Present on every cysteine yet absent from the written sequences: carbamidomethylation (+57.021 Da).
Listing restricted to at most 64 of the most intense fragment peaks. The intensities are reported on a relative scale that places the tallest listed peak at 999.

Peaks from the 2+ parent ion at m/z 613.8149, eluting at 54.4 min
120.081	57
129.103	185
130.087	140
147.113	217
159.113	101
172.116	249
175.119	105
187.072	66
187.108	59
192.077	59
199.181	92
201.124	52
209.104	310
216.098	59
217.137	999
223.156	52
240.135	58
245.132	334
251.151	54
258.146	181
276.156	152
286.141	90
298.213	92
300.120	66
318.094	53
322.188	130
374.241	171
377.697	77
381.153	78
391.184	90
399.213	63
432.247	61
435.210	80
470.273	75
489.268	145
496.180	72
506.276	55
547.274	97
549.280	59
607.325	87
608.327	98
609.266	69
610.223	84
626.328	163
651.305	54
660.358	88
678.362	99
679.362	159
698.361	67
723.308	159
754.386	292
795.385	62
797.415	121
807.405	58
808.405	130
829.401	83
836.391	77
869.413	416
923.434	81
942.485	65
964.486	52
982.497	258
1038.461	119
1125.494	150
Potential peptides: {"MLIDGAHDGGIK": "high, 99%"}
Error: +2.2 ppm | Explained intensity: 49% | Source protein: Phosphoenolpyruvate-protein phosphotransferase (ptsP, D5RFR8) | Protein's organism: Fusobacterium nucleatum | Stretches of unproven order: M1-L2, G5-A6, G9-I11
Interpreted peaks: 217.137 a2, 869.413 y9, 245.132 b2, 209.104 AH internal, 754.386 y8, 982.497 y10, 147.113 y1, 129.103 y1-H2O, 374.241 y4, 626.328 y6, 489.268 y5, 130.087 y1-NH3, 286.141 IDG internal, 435.210 y9²⁺, 381.153 DGAH internal, 377.697 y8²⁺, 964.486 y10-H2O
Looks chimeric with: VSDDEATLMSR/2 at m/z 612.28, with 175.119 y1, 187.108 b2, 506.276 y4, 607.325 y5, 678.362 y6, 807.405 y7

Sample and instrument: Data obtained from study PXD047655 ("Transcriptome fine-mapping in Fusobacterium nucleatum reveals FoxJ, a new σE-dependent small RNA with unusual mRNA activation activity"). The sample analysed here came from Fusobacterium nucleatum subsp. nucleatum ATCC 23726. The sample: strain: ATCC 23726; material: cells; genome: NZ_CP028109.1. The sample was digested using trypsin. These are HCD spectra acquired on Orbitrap Fusion.